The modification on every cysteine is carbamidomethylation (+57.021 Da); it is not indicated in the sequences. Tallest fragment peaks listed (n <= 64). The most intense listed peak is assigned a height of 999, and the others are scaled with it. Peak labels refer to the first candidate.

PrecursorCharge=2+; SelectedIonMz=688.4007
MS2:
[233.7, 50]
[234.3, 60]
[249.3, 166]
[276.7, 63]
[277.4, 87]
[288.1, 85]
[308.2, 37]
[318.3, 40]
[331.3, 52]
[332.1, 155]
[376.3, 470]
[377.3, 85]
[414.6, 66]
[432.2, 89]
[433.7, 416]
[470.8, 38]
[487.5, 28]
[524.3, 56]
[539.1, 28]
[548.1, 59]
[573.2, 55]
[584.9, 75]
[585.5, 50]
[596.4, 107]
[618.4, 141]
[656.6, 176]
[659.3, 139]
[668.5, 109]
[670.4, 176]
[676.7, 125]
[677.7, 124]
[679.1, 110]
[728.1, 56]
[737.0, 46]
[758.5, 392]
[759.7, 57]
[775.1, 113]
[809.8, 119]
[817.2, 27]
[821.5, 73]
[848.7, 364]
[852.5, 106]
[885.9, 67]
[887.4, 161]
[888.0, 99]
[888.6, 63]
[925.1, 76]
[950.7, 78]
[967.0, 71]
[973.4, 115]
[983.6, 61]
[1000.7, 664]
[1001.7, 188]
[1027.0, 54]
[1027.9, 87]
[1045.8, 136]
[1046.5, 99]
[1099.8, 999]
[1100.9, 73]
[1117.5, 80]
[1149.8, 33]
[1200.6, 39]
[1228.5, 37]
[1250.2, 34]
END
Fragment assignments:
- y3, 331.3
- y7, 758.5
- y8, 887.4
- y9, 1000.7
- y10, 1099.8
- b2, 277.4
- b3, 376.3
- b5, 618.4
- b9, 1045.8
- y6-NH3, 670.4
- y9-NH3, 983.6
- a2, 249.3
- b3 M+1, 377.3
- y9 M+1, 1001.7
- y10 M+1, 1100.9
What it could be:
1) (+26)-IHVLEAQDLIAK	highly likely
Matched intensity: 47%
Source protein: Extended synaptotagmin-1 (ESYT1, Q9BSJ8)
Position in protein: 651-662
Protein's organism: Homo sapiens
Neutral mass: 1374.787 Da
Residues whose order the peaks leave open: I1-H2, A6-L9, I10-K12

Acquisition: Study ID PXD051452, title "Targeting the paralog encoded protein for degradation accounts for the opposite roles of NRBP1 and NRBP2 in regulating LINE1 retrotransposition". The material is from Homo sapiens. The study asks how the paralogous pseudokinases NRBP1 and NRBP2 regulate LINE1 retrotransposition. Endogenous NRBP1/2 was immunoprecipitated from MCF-7 cells with an antibody recognising both proteins and compared with a normal rabbit IgG control, in three replicates, to define the interactome. Sample conditions: strain: MCF-7; material: cells; extract: immunoprecipitate, in-gel trypsin digest. Proteins were proteolysed with trypsin. Fragments were measured at unit resolution, so match them within 0.5 m/z.